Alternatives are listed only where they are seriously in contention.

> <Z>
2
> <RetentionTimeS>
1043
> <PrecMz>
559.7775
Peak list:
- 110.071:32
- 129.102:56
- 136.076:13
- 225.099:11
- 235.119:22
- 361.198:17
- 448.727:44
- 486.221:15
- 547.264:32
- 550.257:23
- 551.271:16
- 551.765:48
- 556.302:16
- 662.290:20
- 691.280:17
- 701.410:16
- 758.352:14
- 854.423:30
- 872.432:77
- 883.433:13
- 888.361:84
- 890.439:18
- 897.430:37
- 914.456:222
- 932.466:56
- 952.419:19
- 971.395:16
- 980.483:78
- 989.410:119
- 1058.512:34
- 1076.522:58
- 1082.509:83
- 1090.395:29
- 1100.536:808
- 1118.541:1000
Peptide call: GSRRDGERW [90%]
Formula: C45H71N19O15
Calculated mass: 1117.5377 Da
Error: +2.5 ppm
Share of listed intensity explained: 43%
Cleavages seen: 4 of 8
Protein match: GRB10-interacting GYF protein 2 (GIGYF2, Q6Y7W6)
Observed mass: 1117.540 Da
Residues whose order the peaks leave open: G1-R4, G6-E7
Interpreted peaks:
| m/z | ion |
|---|---|
| 1118.541 | parent |
| 914.456 | b8 |
| 448.727 | b8-H2O^2 |
| 897.430 | b8-NH3 |
| 547.264 | y4 |
| 662.290 | y5 |
| 361.198 | y2 |
| 758.352 | b7 |

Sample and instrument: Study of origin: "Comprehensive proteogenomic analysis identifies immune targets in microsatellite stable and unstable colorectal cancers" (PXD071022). The origin of the sample is Homo sapiens. Sample details: material: primary tumor tissue (colon); clinical group: colorectal adenocarcinoma; extract: HLA class I peptides (W6/32 immunoprecipitation). No protease digestion was performed before the peptides were measured. Acquired on Orbitrap Ascend.